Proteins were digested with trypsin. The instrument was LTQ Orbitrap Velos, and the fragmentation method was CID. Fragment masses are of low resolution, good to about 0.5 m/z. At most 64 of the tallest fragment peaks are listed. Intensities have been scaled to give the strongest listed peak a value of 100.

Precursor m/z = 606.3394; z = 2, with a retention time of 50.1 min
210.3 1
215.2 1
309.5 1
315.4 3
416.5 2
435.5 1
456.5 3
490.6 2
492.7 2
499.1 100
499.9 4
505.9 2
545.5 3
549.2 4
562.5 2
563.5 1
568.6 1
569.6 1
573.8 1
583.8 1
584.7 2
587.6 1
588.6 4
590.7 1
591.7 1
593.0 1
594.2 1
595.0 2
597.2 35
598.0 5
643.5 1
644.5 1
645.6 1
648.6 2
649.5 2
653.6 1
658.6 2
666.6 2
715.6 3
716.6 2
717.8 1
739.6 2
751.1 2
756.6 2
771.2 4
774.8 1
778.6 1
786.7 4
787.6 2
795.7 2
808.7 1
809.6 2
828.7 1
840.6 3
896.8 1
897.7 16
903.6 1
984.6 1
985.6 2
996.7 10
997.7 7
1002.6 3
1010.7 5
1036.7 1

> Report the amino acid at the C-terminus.
Lysine [K].

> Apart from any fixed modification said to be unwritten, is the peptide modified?
Yes, the peptide is modified: a heavy SILAC label on K12.

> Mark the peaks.
456.5 y4, 840.6 y8, 897.7 y9 +G, 1010.7 y10 +L, 505.9 y10++, 315.4 b3 +NSL, 756.6 b8, 1002.6 b10 +FV, 597.2 parent-H2O++

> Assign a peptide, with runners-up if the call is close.
NSLGGDVLFVGK(+6)
Chance of being right: 99%
Other contenders: none in contention